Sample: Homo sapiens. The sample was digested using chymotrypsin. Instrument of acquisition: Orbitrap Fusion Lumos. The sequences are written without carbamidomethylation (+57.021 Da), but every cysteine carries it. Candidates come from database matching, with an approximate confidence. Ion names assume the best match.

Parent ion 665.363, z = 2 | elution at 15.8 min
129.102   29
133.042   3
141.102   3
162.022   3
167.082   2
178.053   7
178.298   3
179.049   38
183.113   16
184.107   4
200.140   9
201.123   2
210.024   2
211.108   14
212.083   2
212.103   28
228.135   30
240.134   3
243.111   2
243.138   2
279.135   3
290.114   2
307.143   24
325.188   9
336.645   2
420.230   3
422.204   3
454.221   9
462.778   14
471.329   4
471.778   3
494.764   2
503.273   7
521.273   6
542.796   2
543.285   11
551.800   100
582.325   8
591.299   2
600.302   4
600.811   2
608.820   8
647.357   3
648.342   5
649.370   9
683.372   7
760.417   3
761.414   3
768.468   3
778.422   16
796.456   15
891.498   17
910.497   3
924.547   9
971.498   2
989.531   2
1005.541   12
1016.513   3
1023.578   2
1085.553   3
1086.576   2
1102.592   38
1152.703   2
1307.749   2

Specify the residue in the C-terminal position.
Cysteine (C).

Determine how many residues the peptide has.
11 residues long.

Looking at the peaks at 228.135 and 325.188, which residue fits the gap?
The interval measures 97.053 and matches proline (P), residue mass 97.053.

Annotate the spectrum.
551.800: y9^2+
179.049: y1
1102.592: y9
228.135: b2
212.103: int. NP
307.143: y2
891.498: y7
211.108: b2-NH3
1005.541: y8
543.285: y9-NH3^2+
325.188: b3
649.370: y5
200.140: a2
582.325: int. PNLEK
608.820: y10^2+
503.273: y8^2+
683.372: int. PNLEKT
521.273: y4
184.107: int. NP-CO
600.302: y10-NH3^2+
471.329: int. KTIK
422.204: b4-NH3
133.042: immonium C(cam)
910.497: b8
420.230: y3
1023.578: b9
494.764: y8-NH3^2+
542.796: y9-H2O^2+
290.114: y2-NH3

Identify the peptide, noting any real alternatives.
LNPNLEKTIKC
Assignment confidence: almost certain, 99%

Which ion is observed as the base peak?
m/z 551.800 is identified as y9^2+, representing the last 9 residues (PNLEKTIKC), charge 2+.

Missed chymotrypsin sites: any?
Missed sites: 2, after L1 and L5.

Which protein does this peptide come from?
Lysozyme-like protein 4 (LYZL4, Q96KX0), residues 100 to 110.

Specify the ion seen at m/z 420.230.
The ion y3 gives the peak at m/z 420.230; it corresponds to the last 3 residues (IKC), charge 1+.